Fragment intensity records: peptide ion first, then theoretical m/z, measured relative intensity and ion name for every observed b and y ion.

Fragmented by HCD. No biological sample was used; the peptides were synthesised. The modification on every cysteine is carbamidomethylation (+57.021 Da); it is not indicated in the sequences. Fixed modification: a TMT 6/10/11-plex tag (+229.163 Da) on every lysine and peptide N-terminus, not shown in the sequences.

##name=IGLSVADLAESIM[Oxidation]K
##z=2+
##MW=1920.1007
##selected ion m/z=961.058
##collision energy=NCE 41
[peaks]
343.254;0.730 b(1)
376.276;0.730 y(1)
400.276;0.860 b(2)
513.360;0.670 b(3)
523.311;0.100 y(2)
600.392;0.840 b(4)
636.395;0.020 y(3)
699.460;0.390 b(5)
723.427;0.060 y(4)
770.497;0.270 b(6)
852.470;0.030 y(5)
885.524;1.000 b(7)
923.507;0.020 y(6)
998.608;0.270 b(8)
1036.591;0.020 y(7)
1069.646;0.240 b(9)
1198.688;0.170 b(10)
1285.720;0.100 b(11)
1398.804;0.020 b(12)
//

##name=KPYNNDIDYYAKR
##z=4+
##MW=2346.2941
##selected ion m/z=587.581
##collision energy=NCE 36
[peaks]
175.119;0.140 y(1)
294.218;0.300 b(1)^2+
302.211;0.010 y(3)^2+
342.744;0.010 b(2)^2+
383.742;0.020 y(4)^2+
424.276;0.050 b(3)^2+
465.274;1.000 y(5)^2+
481.297;0.070 b(4)^2+
522.787;0.030 y(6)^2+
538.319;0.050 b(5)^2+
579.329;0.260 y(7)^2+
587.428;0.090 b(1)
595.832;0.450 b(6)^2+
603.414;0.020 y(3)
636.843;0.030 y(8)^2+
652.374;0.050 b(7)^2+
693.864;0.040 y(9)^2+
709.888;0.630 b(8)^2+
725.068;0.110 b(12)^3+
750.886;0.080 y(10)^2+
766.477;0.020 y(4)
791.419;0.070 b(9)^2+
832.418;0.060 y(11)^2+
872.951;0.050 b(10)^2+
880.944;0.310 y(12)^2+
929.541;0.040 y(5)
1044.568;0.030 y(6)
1157.652;0.010 y(7)
//

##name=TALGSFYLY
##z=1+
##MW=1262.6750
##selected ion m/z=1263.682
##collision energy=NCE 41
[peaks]
182.081;0.010 y(1)
331.218;0.870 b(1)
402.255;1.000 b(2)
515.339;0.440 b(3)
572.361;0.590 b(4)
659.393;0.490 b(5)
806.461;0.090 b(6)
969.524;0.020 b(7)
//

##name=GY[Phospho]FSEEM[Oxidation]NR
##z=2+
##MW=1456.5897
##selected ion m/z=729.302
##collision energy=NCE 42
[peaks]
175.119;1.000 y(1)
287.192;0.370 b(1)
289.162;0.430 y(2)
436.197;0.030 y(3)
530.221;0.440 b(2)
565.240;0.040 y(4)
677.290;0.440 b(3)
764.322;0.230 b(4)
893.364;0.560 b(5)
1022.407;0.390 b(6)
//

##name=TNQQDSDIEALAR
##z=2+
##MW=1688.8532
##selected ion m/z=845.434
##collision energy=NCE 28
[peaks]
175.119;0.440 y(1)
246.156;0.070 y(2)
331.218;0.230 b(1)
359.240;0.040 y(3)
430.277;0.510 y(4)
445.261;0.150 b(2)
559.320;0.090 y(5)
573.319;0.200 b(3)
672.404;1.000 y(6)
701.378;0.150 b(4)
787.431;0.030 y(7)
816.405;0.860 b(5)
874.463;0.900 y(8)
903.437;0.070 b(6)
989.490;0.120 y(9)
1018.464;0.880 b(7)
1117.548;0.120 y(10)
1131.548;0.110 b(8)
1245.607;0.110 y(11)
1260.591;0.270 b(9)
1331.628;0.190 b(10)
1359.650;0.190 y(12)
1444.712;0.100 b(11)
1515.749;0.180 b(12)
//